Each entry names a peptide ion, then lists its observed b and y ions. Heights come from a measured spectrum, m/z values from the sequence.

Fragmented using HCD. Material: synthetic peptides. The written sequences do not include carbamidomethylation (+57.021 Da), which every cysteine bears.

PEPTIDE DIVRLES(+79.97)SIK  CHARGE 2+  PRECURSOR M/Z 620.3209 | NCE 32
- 147.113[999] = y1
- 229.118[160] = b2
- 260.197[170] = y2
- 328.187[30] = b3
- 347.229[110] = y3
- 484.288[160] = b4
- 514.227[40] = y4
- 597.372[60] = b5
- 726.414[220] = b6
- 756.354[20] = y6
- 1093.529[50] = b9

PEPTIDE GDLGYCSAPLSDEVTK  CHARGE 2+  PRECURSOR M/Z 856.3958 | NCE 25
- 147.113[20] = y1
- 248.160[70] = y2
- 286.140[30] = b3
- 343.161[110] = b4
- 347.229[30] = y3
- 476.271[40] = y4
- 506.225[180] = b5
- 591.298[30] = y5
- 603.787[80] = y11^2+
- 666.255[100] = b6
- 678.330[100] = y6
- 685.319[70] = y12^2+
- 713.830[40] = y13^2+
- 753.287[40] = b7
- 770.372[120] = y14^2+
- 791.415[20] = y7
- 824.324[180] = b8
- 888.467[999] = y8
- 959.504[240] = y9
- 1034.461[20] = b10
- 1046.536[450] = y10
- 1206.567[559] = y11
- 1365.563[10] = b13
- 1369.630[100] = y12
- 1426.652[100] = y13
- 1464.631[20] = b14

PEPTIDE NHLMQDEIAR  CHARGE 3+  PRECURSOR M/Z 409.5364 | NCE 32
- 175.119[519] = y1
- 246.156[599] = y2
- 252.109[869] = b2
- 359.240[539] = y3
- 365.193[999] = b3
- 488.283[280] = y4
- 496.234[250] = b4
- 603.310[300] = y5
- 624.292[40] = b5
- 739.319[60] = b6